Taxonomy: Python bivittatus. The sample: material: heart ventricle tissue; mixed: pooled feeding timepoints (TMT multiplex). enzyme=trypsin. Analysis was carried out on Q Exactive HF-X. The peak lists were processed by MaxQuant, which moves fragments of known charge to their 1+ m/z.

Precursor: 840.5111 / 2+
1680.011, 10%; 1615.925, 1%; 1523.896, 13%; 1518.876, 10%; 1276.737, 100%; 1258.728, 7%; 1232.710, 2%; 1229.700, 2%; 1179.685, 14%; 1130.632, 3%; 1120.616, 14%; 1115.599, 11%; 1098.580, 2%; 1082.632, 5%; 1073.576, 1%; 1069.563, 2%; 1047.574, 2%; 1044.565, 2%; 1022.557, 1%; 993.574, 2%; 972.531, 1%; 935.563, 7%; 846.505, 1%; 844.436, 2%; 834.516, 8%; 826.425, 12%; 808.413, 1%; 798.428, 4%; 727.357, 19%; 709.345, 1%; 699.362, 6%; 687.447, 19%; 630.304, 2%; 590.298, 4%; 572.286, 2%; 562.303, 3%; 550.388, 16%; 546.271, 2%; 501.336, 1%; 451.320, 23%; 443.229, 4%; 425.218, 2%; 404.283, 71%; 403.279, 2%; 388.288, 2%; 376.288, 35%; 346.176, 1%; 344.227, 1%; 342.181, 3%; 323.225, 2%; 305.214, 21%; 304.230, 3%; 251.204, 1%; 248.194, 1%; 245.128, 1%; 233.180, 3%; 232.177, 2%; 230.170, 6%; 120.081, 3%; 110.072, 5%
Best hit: [TMTpro]-VPPFTFHVK[TMTpro] (very strong, 99%)
Formula: C70[13C]14H128N14[15N]4O17 | Monoisotopic mass: 1679.0056 Da | Precursor error: +1.2 ppm | Matched intensity: 76% | Backbone bonds with an ion: 8 of 8 | Protein's organism: Python bivittatus | Precursor neutral mass: 1679.008 Da | Stretches of unproven order: none
Assignments:
1680.011, 10% [prec]; 1615.925, 1% [unknown]; 1523.896, 13% [unknown]; 1518.876, 10% [unknown]; 1276.737, 100% [y8]; 1258.728, 7% [y8-H2O]; 1232.710, 2% [unknown]; 1229.700, 2% [b8]; 1179.685, 14% [y7]; 1130.632, 3% [b7]; 1120.616, 14% [unknown]; 1115.599, 11% [unknown]; 1098.580, 2% [unknown]; 1082.632, 5% [y6]; 1073.576, 1% [unknown]; 1069.563, 2% [unknown]; 1047.574, 2% [unknown]; 1044.565, 2% [unknown]; 1022.557, 1% [unknown]; 993.574, 2% [b6]; 972.531, 1% [unknown]; 935.563, 7% [y5]; 846.505, 1% [b5]; 844.436, 2% [unknown]; 834.516, 8% [y4]; 826.425, 12% [unknown]; 808.413, 1% [unknown]; 798.428, 4% [unknown]; 727.357, 19% [int PPFTFH]; 709.345, 1% [unknown]; 699.362, 6% [unknown]; 687.447, 19% [y3]; 630.304, 2% [int PFTFH]; 590.298, 4% [int PPFTF]; 572.286, 2% [unknown]; 562.303, 3% [unknown]; 550.388, 16% [y2]; 546.271, 2% [unknown]; 501.336, 1% [b2]; 451.320, 23% [y1]; 443.229, 4% [int PPFT]; 425.218, 2% [unknown]; 404.283, 71% [b1]; 403.279, 2% [unknown]; 388.288, 2% [unknown]; 376.288, 35% [a1]; 346.176, 1% [int PFT]; 344.227, 1% [unknown]; 342.181, 3% [int PPF]; 323.225, 2% [unknown]; 305.214, 21% [whole tag]; 304.230, 3% [unknown]; 251.204, 1% [unknown]; 248.194, 1% [unknown]; 245.128, 1% [int PF]; 233.180, 3% [unknown]; 232.177, 2% [unknown]; 230.170, 6% [unknown]; 120.081, 3% [F immonium]; 110.072, 5% [H immonium]